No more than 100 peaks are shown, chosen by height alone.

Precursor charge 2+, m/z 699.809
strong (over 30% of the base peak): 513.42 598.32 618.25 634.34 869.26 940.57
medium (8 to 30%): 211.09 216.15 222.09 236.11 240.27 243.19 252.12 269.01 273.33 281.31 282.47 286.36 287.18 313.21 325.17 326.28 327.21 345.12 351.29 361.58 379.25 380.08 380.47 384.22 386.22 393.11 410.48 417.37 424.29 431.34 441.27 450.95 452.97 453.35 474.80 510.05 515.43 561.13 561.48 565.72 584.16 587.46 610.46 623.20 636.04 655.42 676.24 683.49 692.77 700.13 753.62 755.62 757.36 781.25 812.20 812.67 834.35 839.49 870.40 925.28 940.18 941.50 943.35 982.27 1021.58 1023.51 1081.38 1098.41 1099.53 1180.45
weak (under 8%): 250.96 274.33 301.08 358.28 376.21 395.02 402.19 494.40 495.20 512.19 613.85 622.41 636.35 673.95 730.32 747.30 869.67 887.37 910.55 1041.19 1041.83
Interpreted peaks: 301.08 [b3], 561.13 [y6], 613.85 [y14^2+], 618.25 [y7], 781.25 [b9], 812.20 [y9], 869.26 [y10], 925.28 [b11], 940.57 [y11], 941.50 [y11 13C], 982.27 [b12], 1081.38 [y13-NH3], 1098.41 [y13], 1099.53 [y13 13C]
Possible identities:
  DGQGTAGGHGSGGGQR: 0.99
PTMs: none
Monoisotopic mass: 1397.6032 Da
Backbone bonds with an ion: 9 of 15
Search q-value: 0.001
From protein: Insulin receptor substrate 4 (IRS4, O14654)
Species: Homo sapiens

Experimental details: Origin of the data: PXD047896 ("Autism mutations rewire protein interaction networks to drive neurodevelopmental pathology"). The material is from Homo sapiens. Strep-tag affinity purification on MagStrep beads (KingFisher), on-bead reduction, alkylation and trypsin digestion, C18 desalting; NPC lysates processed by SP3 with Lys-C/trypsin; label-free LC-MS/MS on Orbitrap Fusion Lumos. Protease for the digest: trypsin. Acquired with HCD fragmentation. Expect fragment mass errors of up to 0.5 m/z.